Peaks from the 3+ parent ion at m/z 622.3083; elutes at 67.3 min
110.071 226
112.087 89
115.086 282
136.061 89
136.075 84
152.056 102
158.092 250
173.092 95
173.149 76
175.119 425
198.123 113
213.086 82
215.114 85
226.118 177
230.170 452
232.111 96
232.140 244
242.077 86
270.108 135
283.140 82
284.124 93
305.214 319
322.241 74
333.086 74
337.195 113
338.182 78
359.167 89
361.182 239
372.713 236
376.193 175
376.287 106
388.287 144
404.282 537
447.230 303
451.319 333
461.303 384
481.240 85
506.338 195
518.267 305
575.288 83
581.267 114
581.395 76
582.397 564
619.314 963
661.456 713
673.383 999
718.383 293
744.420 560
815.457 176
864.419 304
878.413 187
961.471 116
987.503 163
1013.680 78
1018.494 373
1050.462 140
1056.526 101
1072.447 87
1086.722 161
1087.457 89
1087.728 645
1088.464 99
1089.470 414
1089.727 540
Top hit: (tmtpro)-VGPDAAGDC(cam)VTAASGGR
Conf.: 0.99
Other possibilities: nothing close
PTMs: a TMTpro tag on the N-terminus and carbamidomethylation on C9; Calculated monoisotopic mass: 1863.9070 Da; Cleavages seen: 13 of 16; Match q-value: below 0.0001; Residues whose order the peaks leave open: P3-D4, G7-D8, S14-G15
Ions assigned:
110.071 226 ?
112.087 89 R-NH3 immonium
115.086 282 ?
136.061 89 ?
136.075 84 ?
152.056 102 ?
158.092 250 y1-NH3
173.092 95 internal-TA
173.149 76 ?
175.119 425 y1
198.123 113 ?
213.086 82 internal-PD
215.114 85 y2-NH3
226.118 177 ?
230.170 452 ?
232.111 96 ?
232.140 244 y2
242.077 86 ?
270.108 135 internal-GPD
283.140 82 ?
284.124 93 internal-PDA
305.214 319 tag ion
322.241 74 ?
333.086 74 internal-GDC(cam)
337.195 113 ?
338.182 78 ?
359.167 89 y4-NH3
361.182 239 ?
372.713 236 ?
376.193 175 y4
376.287 106 a1
388.287 144 ?
404.282 537 b1
447.230 303 y5
451.319 333 ?
461.303 384 b2
481.240 85 ?
506.338 195 ?
518.267 305 y6
575.288 83 ?
581.267 114 ?
581.395 76 ?
582.397 564 ?
619.314 963 y7
661.456 713 ?
673.383 999 b4
718.383 293 y8
744.420 560 b5
815.457 176 b6
864.419 304 ?
878.413 187 y9
961.471 116 ?
987.503 163 b8
1013.680 78 ?
1018.494 373 ?
1050.462 140 y11
1056.526 101 ?
1072.447 87 ?
1086.722 161 ?
1087.457 89 ?
1087.728 645 ?
1088.464 99 ?
1089.470 414 ?
1089.727 540 ?

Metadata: The sample comes from Homo sapiens. Digestion of the proteins employed trypsin. Fragmentation: HCD; instrument: Orbitrap Exploris 480.